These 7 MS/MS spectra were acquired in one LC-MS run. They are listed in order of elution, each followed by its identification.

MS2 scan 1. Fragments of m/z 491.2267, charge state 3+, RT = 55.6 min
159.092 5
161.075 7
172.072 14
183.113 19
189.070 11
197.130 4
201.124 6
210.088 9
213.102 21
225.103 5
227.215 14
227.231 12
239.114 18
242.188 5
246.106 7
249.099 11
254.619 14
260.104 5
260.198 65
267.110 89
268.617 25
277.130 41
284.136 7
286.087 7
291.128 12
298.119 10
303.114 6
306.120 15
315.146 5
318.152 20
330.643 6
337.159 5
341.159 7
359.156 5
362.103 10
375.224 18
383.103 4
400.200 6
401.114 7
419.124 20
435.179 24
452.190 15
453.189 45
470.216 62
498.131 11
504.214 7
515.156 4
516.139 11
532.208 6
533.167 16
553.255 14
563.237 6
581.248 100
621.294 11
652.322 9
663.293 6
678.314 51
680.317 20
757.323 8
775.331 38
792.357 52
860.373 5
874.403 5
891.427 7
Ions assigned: 260.198 -> y2; 375.224 -> y3; 621.294 -> y5; 678.314 -> y6; 792.357 -> y7; 891.427 -> y8; 267.110 -> b2; 453.189 -> b3; 581.248 -> b4; 291.128 -> b4++; 680.317 -> b5; 242.188 -> y2-H2O; 775.331 -> y7-NH3; 874.403 -> y8-NH3; 249.099 -> b2-H2O; 435.179 -> b3-H2O; 563.237 -> b4-H2O; 239.114 -> a2; 553.255 -> a4; 652.322 -> a5; 161.075 -> int(GM-CO); 172.072 -> int(NG); 189.070 -> int(GM); 303.114 -> int(NGM); 315.146 -> int(WQ); 362.103 -> int(MDD); 419.124 -> int(GMDD); 159.092 -> immonium W
Candidate: HEWQVNGMDDIK
ID confidence: 0.99
Modifications: none
Cleavages seen: 8 of 11
Protein: Cofilin-1 (cfl1, Q6TH32)

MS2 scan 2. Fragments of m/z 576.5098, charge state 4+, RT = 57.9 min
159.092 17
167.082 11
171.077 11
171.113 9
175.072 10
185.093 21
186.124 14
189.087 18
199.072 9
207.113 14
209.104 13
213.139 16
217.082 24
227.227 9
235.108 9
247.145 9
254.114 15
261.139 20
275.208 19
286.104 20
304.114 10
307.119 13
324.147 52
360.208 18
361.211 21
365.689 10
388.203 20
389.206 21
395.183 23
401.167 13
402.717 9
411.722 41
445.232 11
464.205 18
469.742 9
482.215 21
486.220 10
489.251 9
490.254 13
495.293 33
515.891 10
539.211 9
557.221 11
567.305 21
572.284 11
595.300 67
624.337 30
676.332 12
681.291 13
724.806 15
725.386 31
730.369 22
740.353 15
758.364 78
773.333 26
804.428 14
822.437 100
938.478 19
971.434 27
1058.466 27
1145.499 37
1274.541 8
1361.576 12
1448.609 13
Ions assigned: 275.208 -> y2; 495.293 -> y4; 624.337 -> y5; 725.386 -> y6; 822.437 -> y7; 411.722 -> y7++; 971.434 -> y8; 486.220 -> y8++; 1058.466 -> y9; 1145.499 -> y10; 1274.541 -> y11; 1361.576 -> y12; 681.291 -> y12++; 1448.609 -> y13; 724.806 -> y13++; 773.333 -> y14++; 515.891 -> y14+++; 324.147 -> b2; 395.183 -> b3; 482.215 -> b4; 595.300 -> b5; 758.364 -> b6; 804.428 -> y7-H2O; 402.717 -> y7-H2O++; 189.087 -> b3-H2O++; 464.205 -> b4-H2O; 740.353 -> b6-H2O; 567.305 -> a5; 730.369 -> a6; 167.082 -> int(PS-H2O); 175.072 -> int(SS); 185.093 -> int(PS); 199.072 -> int(SE-H2O); 209.104 -> int(HA); 217.082 -> int(SE); 286.104 -> int(SSE-H2O); 304.114 -> int(SSE); 401.167 -> int(PSSE); 676.332 -> int(PTEGYK); 159.092 -> immonium W
Candidate: WHASLYPSSESSC[+45.9877]PTEGYKK
ID confidence: 0.90
Protein: Eukaryotic translation initiation factor 4E transporter isoform X1 (eif4enif1, A0AC58JRD3)

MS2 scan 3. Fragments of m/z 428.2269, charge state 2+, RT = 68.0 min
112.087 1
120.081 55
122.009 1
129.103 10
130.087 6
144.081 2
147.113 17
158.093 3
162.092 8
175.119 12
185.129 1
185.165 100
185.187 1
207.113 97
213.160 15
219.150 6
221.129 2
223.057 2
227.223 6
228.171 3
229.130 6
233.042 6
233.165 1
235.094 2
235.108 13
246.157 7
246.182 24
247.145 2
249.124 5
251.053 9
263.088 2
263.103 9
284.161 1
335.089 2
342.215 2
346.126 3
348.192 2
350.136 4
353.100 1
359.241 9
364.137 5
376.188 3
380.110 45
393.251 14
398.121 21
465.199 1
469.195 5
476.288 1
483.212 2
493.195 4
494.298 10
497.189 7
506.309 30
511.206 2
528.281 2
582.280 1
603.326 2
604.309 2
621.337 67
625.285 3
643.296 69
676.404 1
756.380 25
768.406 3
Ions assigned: 147.113 -> y1; 246.182 -> y2; 393.251 -> y3; 494.298 -> y4; 643.296 -> y5; 756.380 -> y6; 213.160 -> b2; 129.103 -> y1-H2O; 130.087 -> y1-NH3; 228.171 -> y2-H2O; 476.288 -> y4-H2O; 625.285 -> y5-H2O; 185.165 -> a2; 219.150 -> int(FV-CO); 221.129 -> int(TF-CO); 223.057 -> int(C[+45.9877]T-CO); 233.042 -> int(C[+45.9877]T-H2O); 235.094 -> int(IC[+45.9877]-CO); 247.145 -> int(FV); 249.124 -> int(TF); 251.053 -> int(C[+45.9877]T); 263.088 -> int(IC[+45.9877]); 346.126 -> int(IC[+45.9877]T-H2O); 348.192 -> int(TFV); 364.137 -> int(IC[+45.9877]T); 380.110 -> int(C[+45.9877]TF-H2O); 398.121 -> int(C[+45.9877]TF); 497.189 -> int(C[+45.9877]TFV); 511.206 -> int(IC[+45.9877]TF); 120.081 -> immonium F
Candidate: VIC[+45.9877]TFVK
ID confidence: 0.90
Further peaks fit a co-eluting peptide: SFDFIAR, 2+, precursor 428.22. Ions: 175.119 -> y1; 235.108 -> b2; 246.157 -> y2; 350.136 -> b3; 359.241 -> y3; 506.309 -> y4; 621.337 -> y5; 768.406 -> y6

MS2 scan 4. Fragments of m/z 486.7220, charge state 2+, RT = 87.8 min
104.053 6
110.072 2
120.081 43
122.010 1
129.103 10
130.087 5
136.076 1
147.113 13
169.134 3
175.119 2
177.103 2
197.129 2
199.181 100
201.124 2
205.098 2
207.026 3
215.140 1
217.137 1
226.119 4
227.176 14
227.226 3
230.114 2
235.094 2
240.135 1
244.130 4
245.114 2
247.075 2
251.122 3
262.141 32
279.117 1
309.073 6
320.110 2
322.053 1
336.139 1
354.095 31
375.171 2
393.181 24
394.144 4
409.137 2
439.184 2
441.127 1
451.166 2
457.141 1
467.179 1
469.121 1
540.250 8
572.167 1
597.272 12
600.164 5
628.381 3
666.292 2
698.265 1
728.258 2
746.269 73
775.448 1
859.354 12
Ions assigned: 147.113 -> y1; 262.141 -> y2; 393.181 -> y3; 540.250 -> y4; 597.272 -> y5; 746.269 -> y6; 859.354 -> y7; 227.176 -> b2; 129.103 -> y1-H2O; 130.087 -> y1-NH3; 244.130 -> y2-H2O; 245.114 -> y2-NH3; 375.171 -> y3-H2O; 728.258 -> y6-H2O; 199.181 -> a2; 177.103 -> int(GF-CO); 205.098 -> int(GF); 207.026 -> int(C[+45.9877]G); 247.075 -> int(MD); 251.122 -> int(FM-CO); 279.117 -> int(FM); 320.110 -> int(IC[+45.9877]G); 336.139 -> int(GFM); 354.095 -> int(C[+45.9877]GF); 394.144 -> int(FMD); 451.166 -> int(GFMD); 467.179 -> int(IC[+45.9877]GF); 104.053 -> immonium M; 120.081 -> immonium F
Candidate: LIC[+45.9877]GFMDK
ID confidence: 0.90

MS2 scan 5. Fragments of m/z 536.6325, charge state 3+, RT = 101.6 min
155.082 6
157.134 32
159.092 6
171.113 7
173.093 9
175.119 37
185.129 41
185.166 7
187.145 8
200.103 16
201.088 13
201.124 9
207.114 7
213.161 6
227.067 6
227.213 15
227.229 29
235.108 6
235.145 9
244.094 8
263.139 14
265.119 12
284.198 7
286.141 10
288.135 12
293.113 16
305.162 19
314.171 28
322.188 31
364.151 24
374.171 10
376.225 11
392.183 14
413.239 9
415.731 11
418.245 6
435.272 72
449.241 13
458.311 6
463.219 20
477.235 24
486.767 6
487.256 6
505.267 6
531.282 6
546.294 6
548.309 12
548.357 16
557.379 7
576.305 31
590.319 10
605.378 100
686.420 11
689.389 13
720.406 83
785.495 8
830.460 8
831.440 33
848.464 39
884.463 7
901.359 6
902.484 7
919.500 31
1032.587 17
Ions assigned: 175.119 -> y1; 322.188 -> y2; 435.272 -> y3; 548.357 -> y4; 605.378 -> y5; 720.406 -> y6; 848.464 -> y7; 919.500 -> y8; 1032.587 -> y9; 185.129 -> b2; 314.171 -> b3; 477.235 -> b4; 576.305 -> b5; 689.389 -> b6; 305.162 -> y2-NH3; 418.245 -> y3-NH3; 830.460 -> y7-H2O; 831.440 -> y7-NH3; 415.731 -> y7-H2O++; 902.484 -> y8-NH3; 157.134 -> a2; 449.241 -> a4; 548.309 -> a5; 171.113 -> int(GI); 173.093 -> int(AE-CO); 185.166 -> int(VL-CO); 200.103 -> int(AQ); 201.088 -> int(AE); 213.161 -> int(VL); 235.145 -> int(YV-CO); 244.094 -> int(QD); 263.139 -> int(YV); 265.119 -> int(EY-CO); 284.198 -> int(VLA); 286.141 -> int(DGI); 293.113 -> int(EY); 364.151 -> int(AEY); 374.171 -> int(EYV-H2O); 376.225 -> int(YVL); 392.183 -> int(EYV); 463.219 -> int(AEYV); 505.267 -> int(EYVL)
Candidate: LAEYVLAQDGIIFR
ID confidence: 0.99
Modifications: none
Cleavages seen: 12 of 13
Protein: Protein-glutamine gamma-glutamyltransferase 2 (tgm2b, Q1ECX3)

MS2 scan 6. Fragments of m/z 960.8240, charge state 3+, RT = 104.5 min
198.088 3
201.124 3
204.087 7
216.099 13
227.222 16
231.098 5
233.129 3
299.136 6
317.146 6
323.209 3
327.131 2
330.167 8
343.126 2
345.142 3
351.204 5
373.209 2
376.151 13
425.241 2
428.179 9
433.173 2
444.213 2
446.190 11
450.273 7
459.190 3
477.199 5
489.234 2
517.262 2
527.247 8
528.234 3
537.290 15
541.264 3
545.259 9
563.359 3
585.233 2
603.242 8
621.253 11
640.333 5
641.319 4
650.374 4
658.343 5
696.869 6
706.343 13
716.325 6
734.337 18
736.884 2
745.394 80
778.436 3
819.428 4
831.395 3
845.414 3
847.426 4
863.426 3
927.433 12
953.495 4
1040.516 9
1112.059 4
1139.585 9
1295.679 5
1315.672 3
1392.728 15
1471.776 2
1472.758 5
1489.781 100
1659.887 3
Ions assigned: 537.290 -> y4; 650.374 -> y5; 778.436 -> y6; 927.433 -> y7; 1040.516 -> y8; 1139.585 -> y9; 1295.679 -> y11; 1392.728 -> y12; 696.869 -> y12++; 1489.781 -> y13; 745.394 -> y13++; 1659.887 -> y15; 1112.059 -> y20++; 216.099 -> b2; 317.146 -> b3; 446.190 -> b4; 545.259 -> b5; 658.343 -> b6; 1472.758 -> y13-NH3; 736.884 -> y13-NH3++; 198.088 -> b2-H2O; 299.136 -> b3-H2O; 428.179 -> b4-H2O; 527.247 -> b5-H2O; 528.234 -> b5-NH3; 640.333 -> b6-H2O; 641.319 -> b6-NH3; 517.262 -> a5; 231.098 -> int(TE); 327.131 -> int(NTE-H2O); 330.167 -> int(TEV); 345.142 -> int(NTE); 351.204 -> int(PPGV); 376.151 -> int(PYD); 444.213 -> int(NTEV); 450.273 -> int(PPGVV); 477.199 -> int(PYDT); 489.234 -> int(LPYD); 563.359 -> int(PPGVVI); 621.253 -> int(PYDTSG)
Candidate: TNTEVLPYDTSGIPPGVVIC[+45.9877]QLPQHR
ID confidence: 0.90
Protein: F-box only protein 50 (nccrp1, Q568V3)

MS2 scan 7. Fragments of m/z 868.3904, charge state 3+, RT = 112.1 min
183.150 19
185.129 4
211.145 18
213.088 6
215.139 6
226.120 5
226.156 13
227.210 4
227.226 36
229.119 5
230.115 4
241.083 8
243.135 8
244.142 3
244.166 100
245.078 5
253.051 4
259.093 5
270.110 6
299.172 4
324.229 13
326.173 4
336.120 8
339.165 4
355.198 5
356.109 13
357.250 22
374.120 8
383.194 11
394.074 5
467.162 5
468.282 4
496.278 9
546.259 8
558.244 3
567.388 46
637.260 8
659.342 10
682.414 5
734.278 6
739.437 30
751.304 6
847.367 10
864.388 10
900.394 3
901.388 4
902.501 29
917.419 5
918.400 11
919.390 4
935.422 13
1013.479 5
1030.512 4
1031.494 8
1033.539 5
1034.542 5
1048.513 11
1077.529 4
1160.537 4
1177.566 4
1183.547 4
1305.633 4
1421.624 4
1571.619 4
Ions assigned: 244.166 -> y2; 357.250 -> y3; 567.388 -> y5; 682.414 -> y6; 739.437 -> y7; 902.501 -> y8; 1033.539 -> y9; 637.260 -> b7; 751.304 -> b8; 864.388 -> b9; 935.422 -> b10; 1048.513 -> b11; 1421.624 -> b14; 226.156 -> y2-H2O; 734.278 -> b8-NH3; 847.367 -> b9-NH3; 917.419 -> b10-H2O; 918.400 -> b10-NH3; 183.150 -> int(PI-CO); 185.129 -> int(LA); 211.145 -> int(PI); 213.088 -> int(DP); 215.139 -> int(IE-CO); 241.083 -> int(EE-H2O); 243.135 -> int(IE); 245.078 -> int(ED); 259.093 -> int(EE); 270.110 -> int(GDP); 299.172 -> int(NLA); 324.229 -> int(PIL); 326.173 -> int(DPI); 336.120 -> int(YGD); 356.109 -> int(EED-H2O); 374.120 -> int(EED); 383.194 -> int(GDPI); 394.074 -> int(EDC[+45.9877]); 467.162 -> int(MYGD); 1034.542 -> y9 iso1
Candidate: GGSGSQYNLAIEEDC[+45.9877]MYGDPILPK
ID confidence: 0.90
Protein: Cathepsin Z (ctsz, Q5XJD4)

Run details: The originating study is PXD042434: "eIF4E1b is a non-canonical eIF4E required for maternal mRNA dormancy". The material is from Danio rerio. Digestion enzyme: trypsin. Fragmentation by HCD.